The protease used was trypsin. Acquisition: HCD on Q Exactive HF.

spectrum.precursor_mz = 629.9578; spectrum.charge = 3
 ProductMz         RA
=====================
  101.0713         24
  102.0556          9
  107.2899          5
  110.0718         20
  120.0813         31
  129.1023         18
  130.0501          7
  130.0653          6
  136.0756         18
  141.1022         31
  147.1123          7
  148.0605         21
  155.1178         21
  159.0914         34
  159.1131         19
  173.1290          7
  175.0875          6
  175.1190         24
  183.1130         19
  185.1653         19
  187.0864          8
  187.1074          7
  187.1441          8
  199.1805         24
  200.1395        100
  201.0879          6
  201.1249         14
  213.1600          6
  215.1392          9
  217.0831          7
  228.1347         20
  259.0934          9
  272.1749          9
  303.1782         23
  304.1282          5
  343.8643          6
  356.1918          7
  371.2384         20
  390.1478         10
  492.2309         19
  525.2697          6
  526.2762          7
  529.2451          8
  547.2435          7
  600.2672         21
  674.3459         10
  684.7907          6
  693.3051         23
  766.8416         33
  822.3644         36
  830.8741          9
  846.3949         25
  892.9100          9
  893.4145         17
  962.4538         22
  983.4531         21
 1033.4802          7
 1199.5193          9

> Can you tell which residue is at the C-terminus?
Arginine, R.

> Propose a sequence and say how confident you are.
NLQFWTDHGDELEQR - secure, 99%

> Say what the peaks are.
ion	m/z
Q immonium	101.07
E immonium	102.06
H immonium	110.07
F immonium	120.08
W immonium	159.09
y1	175.12
a2	200.14
int. TD	217.08
b2	228.13
y2	303.18
b3	356.19
y8^2	492.23
y10^2	600.27
y5	674.35
y11-NH3^2	684.79
y11^2	693.31
y12^2	766.84
y13-NH3^2	822.36
y13^2	830.87
y7	846.39
y8	983.45
y10	1199.52

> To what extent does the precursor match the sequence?
Calc. m/z 629.9589, error -1.7 ppm.

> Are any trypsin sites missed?
Zero missed sites.

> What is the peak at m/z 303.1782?
Ion y2 is the peak at m/z 303.1782: the last 2 residues (QR), charge 1+.